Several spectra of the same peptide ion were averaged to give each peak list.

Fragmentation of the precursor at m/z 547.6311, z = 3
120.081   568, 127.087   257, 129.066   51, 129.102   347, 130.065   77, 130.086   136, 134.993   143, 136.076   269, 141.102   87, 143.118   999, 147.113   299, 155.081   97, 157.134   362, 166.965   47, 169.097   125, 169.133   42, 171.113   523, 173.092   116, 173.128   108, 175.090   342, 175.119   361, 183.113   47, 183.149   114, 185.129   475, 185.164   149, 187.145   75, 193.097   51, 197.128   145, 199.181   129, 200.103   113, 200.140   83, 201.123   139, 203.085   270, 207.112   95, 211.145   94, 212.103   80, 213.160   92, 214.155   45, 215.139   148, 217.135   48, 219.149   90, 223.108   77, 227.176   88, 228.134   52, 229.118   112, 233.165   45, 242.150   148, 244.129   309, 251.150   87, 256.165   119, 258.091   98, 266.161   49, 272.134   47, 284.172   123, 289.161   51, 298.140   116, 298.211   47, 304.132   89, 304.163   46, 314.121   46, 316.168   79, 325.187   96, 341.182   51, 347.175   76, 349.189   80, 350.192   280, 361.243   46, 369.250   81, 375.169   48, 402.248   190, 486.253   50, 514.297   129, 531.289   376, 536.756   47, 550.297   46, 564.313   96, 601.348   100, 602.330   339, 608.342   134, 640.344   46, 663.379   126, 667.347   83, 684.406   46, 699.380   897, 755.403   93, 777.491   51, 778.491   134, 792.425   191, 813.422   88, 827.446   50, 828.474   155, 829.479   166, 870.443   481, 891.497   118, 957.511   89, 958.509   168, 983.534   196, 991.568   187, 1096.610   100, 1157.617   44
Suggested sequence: IATC(cam)VLLGNPAEINR, confident, 99%
Modified residues: carbamidomethylation on C4 | Chemical formula: C70H121N21O22S | Calculated monoisotopic mass: 1639.8716 Da | Protein: Phosphate acetyltransferase (pta, P0A9M8)
Identified fragments: 157.134 [a(2)], 175.119 [y(1)], 185.129 [b(2)], 272.134 [y(2)-NH3], 289.161 [y(2)], 298.140 [internal PAE], 341.182 [y(6)-H2O++], 350.192 [y(6)++], 402.248 [y(3)], 486.253 [y(13)+++], 531.289 [y(4)], 602.330 [y(5)], 640.344 [b(6)-H2O], 699.380 [y(6)], 755.403 [y(14)-H2O++], 813.422 [y(7)], 828.474 [b(8)], 870.443 [y(8)], 983.534 [y(9)], 1096.610 [y(10)]

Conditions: Sampled organism(s): Escherichia coli. Precursors were fragmented using HCD.